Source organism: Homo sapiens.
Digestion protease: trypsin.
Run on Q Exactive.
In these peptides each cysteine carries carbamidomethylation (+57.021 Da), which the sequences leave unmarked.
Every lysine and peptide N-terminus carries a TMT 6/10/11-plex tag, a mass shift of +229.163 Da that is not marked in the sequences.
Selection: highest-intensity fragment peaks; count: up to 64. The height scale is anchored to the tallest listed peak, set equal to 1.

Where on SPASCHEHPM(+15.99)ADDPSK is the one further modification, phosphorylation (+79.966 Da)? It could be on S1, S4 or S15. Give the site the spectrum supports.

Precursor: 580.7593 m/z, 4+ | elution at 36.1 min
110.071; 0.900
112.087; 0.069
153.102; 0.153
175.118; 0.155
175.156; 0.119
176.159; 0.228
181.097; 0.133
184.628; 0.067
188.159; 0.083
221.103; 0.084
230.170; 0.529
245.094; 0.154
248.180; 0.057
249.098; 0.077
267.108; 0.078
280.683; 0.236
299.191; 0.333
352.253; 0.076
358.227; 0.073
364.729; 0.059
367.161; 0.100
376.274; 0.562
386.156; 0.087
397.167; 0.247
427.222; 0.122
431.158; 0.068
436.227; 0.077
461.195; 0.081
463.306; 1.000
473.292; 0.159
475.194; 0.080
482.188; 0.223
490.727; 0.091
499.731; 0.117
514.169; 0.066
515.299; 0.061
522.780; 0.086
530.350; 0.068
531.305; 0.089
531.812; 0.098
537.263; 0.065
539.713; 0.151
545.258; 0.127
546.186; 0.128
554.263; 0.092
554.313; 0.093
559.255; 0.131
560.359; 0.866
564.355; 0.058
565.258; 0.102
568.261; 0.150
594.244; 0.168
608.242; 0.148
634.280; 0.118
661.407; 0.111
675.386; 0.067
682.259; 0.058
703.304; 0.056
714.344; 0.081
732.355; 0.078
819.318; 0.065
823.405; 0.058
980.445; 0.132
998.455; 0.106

The fragment evidence, b1 at 397.167 and b3 at 565.258, agrees with S1 but not with S4. The site that agrees with b1 at 397.167, y2 at 463.306 and y3 at 560.359 is S1 and not S15. The answer is S1, corresponding to S(+79.97)PASCHEHPM(+15.99)ADDPSK.

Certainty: 99%
Explained peaks: 463.306 y2 | 110.071 Imm-H | 560.359 y3 | 376.274 y1 | 230.170 whole tag | 397.167 b1 | 280.683 y3(2+) | 245.094 int. PM(+15.99) | 539.713 b7(2+) | 608.242 b8(2+) | 980.445 b7-H3PO4 | 559.255 b8-H3PO4(2+) | 546.186 int. PM(+15.99)ADD | 634.280 b4-H2O | 565.258 b3 | 554.313 b4-H3PO4 | 490.727 b7-H3PO4(2+) | 714.344 b5-H3PO4 | 475.194 b6(2+) | 267.108 int. HE | 249.098 int. HE-H2O | 431.158 int. PM(+15.99)AD | 675.386 y4 | 514.169 int. SCHE | 537.263 a3 | 682.259 int. PASCHE